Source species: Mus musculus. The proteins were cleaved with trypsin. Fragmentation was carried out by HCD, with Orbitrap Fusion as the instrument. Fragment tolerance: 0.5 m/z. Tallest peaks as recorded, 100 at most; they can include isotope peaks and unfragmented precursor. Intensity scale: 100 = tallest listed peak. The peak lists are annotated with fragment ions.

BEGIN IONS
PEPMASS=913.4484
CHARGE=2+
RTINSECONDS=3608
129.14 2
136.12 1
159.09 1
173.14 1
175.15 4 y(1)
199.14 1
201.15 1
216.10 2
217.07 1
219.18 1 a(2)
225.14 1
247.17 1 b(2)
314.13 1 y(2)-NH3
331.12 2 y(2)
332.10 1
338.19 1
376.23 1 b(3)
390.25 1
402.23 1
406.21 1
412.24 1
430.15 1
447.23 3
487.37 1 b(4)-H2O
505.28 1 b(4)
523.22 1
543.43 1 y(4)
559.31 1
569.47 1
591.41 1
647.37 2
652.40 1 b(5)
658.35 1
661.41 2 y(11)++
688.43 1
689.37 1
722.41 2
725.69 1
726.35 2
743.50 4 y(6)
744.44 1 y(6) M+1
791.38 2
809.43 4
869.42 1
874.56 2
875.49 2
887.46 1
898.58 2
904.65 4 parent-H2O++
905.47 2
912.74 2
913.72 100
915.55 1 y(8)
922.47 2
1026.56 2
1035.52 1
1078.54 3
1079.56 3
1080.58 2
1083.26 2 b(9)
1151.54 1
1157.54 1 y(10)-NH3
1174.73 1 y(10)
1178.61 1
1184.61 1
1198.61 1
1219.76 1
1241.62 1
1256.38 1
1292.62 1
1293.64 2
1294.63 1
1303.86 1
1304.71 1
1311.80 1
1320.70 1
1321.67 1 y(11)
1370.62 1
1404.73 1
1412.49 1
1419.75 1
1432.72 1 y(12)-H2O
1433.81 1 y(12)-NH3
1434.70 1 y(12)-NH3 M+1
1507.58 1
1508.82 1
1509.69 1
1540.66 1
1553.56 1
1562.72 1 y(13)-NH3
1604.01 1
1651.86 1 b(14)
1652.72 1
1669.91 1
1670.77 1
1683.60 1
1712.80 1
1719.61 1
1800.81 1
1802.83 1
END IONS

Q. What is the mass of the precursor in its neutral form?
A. Result 1824.882 Da; calc: (m/z − 1.00728) × 2.

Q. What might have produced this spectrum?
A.
#1 VFEEFMQGDAEVLRR (99%)